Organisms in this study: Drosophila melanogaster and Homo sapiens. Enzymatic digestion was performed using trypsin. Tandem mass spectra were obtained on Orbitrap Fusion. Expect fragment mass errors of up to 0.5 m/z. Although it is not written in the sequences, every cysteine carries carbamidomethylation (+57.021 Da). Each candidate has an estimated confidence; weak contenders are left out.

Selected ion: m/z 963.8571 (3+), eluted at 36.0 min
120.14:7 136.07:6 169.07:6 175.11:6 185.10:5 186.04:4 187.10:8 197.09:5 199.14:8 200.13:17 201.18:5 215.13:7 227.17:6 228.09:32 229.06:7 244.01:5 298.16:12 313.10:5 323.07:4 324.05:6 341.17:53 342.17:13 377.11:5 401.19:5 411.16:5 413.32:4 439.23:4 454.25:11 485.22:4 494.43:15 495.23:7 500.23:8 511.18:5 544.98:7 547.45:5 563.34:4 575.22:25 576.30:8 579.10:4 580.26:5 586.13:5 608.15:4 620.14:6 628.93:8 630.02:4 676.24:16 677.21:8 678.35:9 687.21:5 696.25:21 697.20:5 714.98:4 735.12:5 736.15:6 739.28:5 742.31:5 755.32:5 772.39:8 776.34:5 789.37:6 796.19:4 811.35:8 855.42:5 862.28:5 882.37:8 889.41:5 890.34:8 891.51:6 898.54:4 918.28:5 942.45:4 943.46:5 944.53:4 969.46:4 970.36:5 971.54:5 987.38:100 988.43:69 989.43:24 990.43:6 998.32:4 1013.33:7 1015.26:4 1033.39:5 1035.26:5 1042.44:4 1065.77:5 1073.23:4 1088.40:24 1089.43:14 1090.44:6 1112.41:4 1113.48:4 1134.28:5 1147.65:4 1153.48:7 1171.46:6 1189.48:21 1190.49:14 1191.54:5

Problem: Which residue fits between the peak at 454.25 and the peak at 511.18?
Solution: Here the gap is 56.93, a match for glycine (G) with its residue mass of 57.02.

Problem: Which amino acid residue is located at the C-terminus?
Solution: Arginine, written R.

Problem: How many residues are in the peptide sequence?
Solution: 27 residues in total.

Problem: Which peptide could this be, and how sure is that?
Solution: NLILGNFETGQSVLTLTTPTLTPTTTR (confidence 0.99)

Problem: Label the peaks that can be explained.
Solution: y1 at 175.11; a2 at 200.13; b2 at 228.09; b3 at 341.17; y3 at 377.11; b4 at 454.25; y9^2+ at 494.43; b5 at 511.18; y5 at 575.22; y5 M+1 at 576.30; y6 at 676.24; y6 M+1 at 677.21; b13-18^2+ at 678.35; b7 at 772.39; y7 at 789.37; y8 at 890.34; y9-18 at 969.46; y9 at 987.38; y9 M+1 at 988.43; y10 at 1088.40; y10 M+1 at 1089.43; y11 at 1189.48; y11 M+1 at 1190.49

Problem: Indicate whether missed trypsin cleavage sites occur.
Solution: None present.

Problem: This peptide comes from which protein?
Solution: LD16083p (kay-RA, C4JC86, Drosophila melanogaster), residues 72 to 98.